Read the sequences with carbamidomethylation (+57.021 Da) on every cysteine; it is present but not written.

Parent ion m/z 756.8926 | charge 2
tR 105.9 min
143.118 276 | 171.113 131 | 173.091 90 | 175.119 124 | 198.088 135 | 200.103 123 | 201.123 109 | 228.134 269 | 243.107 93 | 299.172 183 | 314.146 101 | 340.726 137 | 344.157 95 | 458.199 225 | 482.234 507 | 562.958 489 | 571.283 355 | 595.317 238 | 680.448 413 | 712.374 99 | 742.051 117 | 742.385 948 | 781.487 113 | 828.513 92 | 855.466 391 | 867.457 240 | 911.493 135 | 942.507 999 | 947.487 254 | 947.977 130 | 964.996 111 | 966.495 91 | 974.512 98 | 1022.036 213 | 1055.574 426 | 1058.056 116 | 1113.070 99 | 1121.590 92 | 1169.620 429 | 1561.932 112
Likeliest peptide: (carb)-TAQNLSIFLGSYR [high]
Mods: carbamylation on the N-terminus
Error: -1.7 ppm
Bonds covered: 8 of 12
Source protein: Protein diaphanous homolog 2 (DIAPH2, O60879)
Position in protein: 713-725
Fragment annotation:
143.118 276 (internal LG-CO) | 171.113 131 (internal LG) | 173.091 90 (none) | 175.119 124 (y1) | 198.088 135 (b2-H2O) | 200.103 123 (internal AQ) | 201.123 109 (internal LS) | 228.134 269 (internal NL) | 243.107 93 (internal QN) | 299.172 183 (none) | 314.146 101 (internal AQN) | 340.726 137 (none) | 344.157 95 (b3) | 458.199 225 (b4) | 482.234 507 (y4) | 562.958 489 (none) | 571.283 355 (b5) | 595.317 238 (y5) | 680.448 413 (none) | 712.374 99 (none) | 742.051 117 (none) | 742.385 948 (y6) | 781.487 113 (none) | 828.513 92 (none) | 855.466 391 (y7) | 867.457 240 (none) | 911.493 135 (none) | 942.507 999 (y8) | 947.487 254 (none) | 947.977 130 (none) | 964.996 111 (none) | 966.495 91 (none) | 974.512 98 (none) | 1022.036 213 (none) | 1055.574 426 (y9) | 1058.056 116 (none) | 1113.070 99 (none) | 1121.590 92 (none) | 1169.620 429 (y10) | 1561.932 112 (none)

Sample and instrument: The sample was taken from Homo sapiens. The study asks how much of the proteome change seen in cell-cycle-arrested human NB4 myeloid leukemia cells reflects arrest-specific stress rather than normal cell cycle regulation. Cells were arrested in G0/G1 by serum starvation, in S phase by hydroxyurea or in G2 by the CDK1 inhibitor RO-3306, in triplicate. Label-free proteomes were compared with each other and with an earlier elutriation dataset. Recorded for this sample: strain: NB4; material: cells; medium: RPMI-1640; method: label-free nanoLC-MS/MS, Q Exactive, Top10 HCD. Peptides were generated by digestion with trypsin. Fragmentation: HCD.